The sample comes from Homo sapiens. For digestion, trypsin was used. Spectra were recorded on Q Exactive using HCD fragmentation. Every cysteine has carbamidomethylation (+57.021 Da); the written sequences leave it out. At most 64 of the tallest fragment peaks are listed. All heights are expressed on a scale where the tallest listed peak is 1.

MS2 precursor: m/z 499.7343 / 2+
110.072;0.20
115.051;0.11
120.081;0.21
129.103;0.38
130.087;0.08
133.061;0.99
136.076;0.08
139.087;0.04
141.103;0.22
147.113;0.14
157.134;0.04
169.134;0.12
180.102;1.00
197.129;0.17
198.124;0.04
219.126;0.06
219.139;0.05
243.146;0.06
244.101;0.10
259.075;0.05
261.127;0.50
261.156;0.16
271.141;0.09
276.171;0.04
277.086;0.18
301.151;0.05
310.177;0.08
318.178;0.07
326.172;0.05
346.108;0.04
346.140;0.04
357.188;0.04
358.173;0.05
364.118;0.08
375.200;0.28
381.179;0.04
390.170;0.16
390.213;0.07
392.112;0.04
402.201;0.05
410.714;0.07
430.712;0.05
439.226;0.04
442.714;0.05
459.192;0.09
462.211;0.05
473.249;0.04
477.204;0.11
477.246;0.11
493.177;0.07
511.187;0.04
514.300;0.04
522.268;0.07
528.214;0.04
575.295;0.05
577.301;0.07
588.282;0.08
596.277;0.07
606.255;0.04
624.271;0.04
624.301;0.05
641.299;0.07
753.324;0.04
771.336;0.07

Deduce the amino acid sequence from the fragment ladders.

The precursor ion at m/z 499.7343 carries charge 2+, so its neutral mass is 997.454 Da.

From a start of water plus a proton (19.018), the y ions read from the C-terminal end:
y1 133.061: +114.043 = N
y 375.200: +242.139 = a gap that could be E + L/I, or K + N
y 522.268: +147.068 = F
From the last y ion up to MH+: 476.19 = an open gap

For the b series, read from the N-terminus and start from a proton (1.007):
b2 261.127: +260.120 = a gap that could be L/I + M(+15.99), or P + Y
b3 390.170: +129.043 = E
b4 477.204: +87.034 = S
b5 624.271: +147.067 = F
Remaining mass between the last b ion and MH+ - H2O: 356.18 = an open gap

Combined: <gap 260.120>ESF<gap 242.139>N. These steps give only the mass of each gap.

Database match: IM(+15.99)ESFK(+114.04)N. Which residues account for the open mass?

Gap 260.120 -> IM(+15.99) (260.119)
Gap 242.139 -> K(+114.04) (242.138)
Its calculated mass is 997.454 Da, and the precursor gives 997.454.

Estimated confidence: 0.99
Fragment ions:
133.061  y1 +N
375.200  y2 +K(+114.04)
522.268  y3 +F
261.127  b2 +IM(+15.99)
390.170  b3 +E
477.204  b4 +S
624.271  b5 +F
115.051  y1-H2O
357.188  y2-H2O
358.173  y2-NH3
197.129  b2-CH4SO
326.172  b3-CH4SO
459.192  b4-H2O
606.255  b5-H2O
596.277  a5
346.108  M(+15.99)ES-H2O internal
364.118  M(+15.99)ES internal
477.246  SFK(+114.04) internal
511.187  M(+15.99)ESF internal
120.081  imm. F